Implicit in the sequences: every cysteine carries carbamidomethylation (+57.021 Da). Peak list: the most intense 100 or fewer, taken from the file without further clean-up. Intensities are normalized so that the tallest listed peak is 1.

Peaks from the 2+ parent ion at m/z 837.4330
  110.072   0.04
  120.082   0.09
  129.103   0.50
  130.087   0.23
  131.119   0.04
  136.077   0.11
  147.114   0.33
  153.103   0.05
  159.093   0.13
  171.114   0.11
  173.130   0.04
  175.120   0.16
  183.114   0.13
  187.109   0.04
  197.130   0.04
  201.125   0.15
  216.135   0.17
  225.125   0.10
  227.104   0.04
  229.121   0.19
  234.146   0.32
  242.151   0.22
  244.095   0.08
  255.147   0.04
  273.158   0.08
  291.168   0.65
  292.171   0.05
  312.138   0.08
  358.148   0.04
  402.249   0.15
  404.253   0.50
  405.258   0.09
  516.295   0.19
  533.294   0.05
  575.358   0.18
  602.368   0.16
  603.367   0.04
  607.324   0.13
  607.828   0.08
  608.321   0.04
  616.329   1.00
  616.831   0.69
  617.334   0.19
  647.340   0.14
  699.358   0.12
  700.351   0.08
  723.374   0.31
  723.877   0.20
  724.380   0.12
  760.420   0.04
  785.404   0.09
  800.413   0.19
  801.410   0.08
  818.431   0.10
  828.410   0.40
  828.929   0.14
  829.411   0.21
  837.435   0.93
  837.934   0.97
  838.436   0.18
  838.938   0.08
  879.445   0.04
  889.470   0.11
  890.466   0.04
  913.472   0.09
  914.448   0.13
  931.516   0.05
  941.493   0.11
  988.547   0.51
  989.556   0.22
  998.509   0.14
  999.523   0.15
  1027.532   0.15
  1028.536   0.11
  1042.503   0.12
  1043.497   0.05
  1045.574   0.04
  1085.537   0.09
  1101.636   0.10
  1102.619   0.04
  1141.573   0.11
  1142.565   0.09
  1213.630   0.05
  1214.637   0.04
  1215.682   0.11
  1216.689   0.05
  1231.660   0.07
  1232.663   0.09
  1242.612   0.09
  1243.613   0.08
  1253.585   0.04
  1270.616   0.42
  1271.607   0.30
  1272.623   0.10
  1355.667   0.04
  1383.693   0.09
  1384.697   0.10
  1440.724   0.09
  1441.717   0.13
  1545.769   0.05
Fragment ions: y1 147.114, y2 234.146, y3 291.168, y4 404.253, y5 533.294, y6 647.340, y7 760.420, y8 889.470, y9 1045.574, y10 1231.660, y10++ 616.329, y12++ 723.374, b2 229.121, b6 785.404, b7 914.448, b8 1027.532, b9 1141.573, b10 1270.616, b11 1383.693, b12 1440.724, y1-H2O 129.103, y1-NH3 130.087, y2-H2O 216.135, y3-H2O 273.158, y10-H2O 1213.630, y10-H2O++ 607.324, b10-NH3 1253.585, a2 201.125, parent-NH3++ 828.929, parent++ 837.435, internal LG 171.114, internal NE 244.095, immonium W 159.093, y3 13C 292.171, y4 13C 405.258, y10-H2O++ 13C 607.828, y10++ 13C 616.831, y10++ 13C2 617.334, y12++ 13C 723.877, y12++ 13C2 724.380, parent++ 13C 837.934, parent++ 13C2 838.436, parent++ 13C3 838.938, y8 13C 890.466, b8 13C 1028.536, y10-H2O 13C 1214.637, y10 13C 1232.663, b11 13C 1384.697, b12 13C 1441.717
Likeliest peptide: LDVDWRELNELGSK (99%)
PTMs: none; Chemical formula: C73H116N20O25; Precursor mass error: +5.6 ppm; Share of listed intensity explained: 65%; Bonds covered: 11 of 13; Taxon: Homo sapiens; Neutral mass: 1672.851 Da

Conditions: Derived from Homo sapiens. Proteins were cut into peptides with trypsin. Fragmentation was carried out by HCD.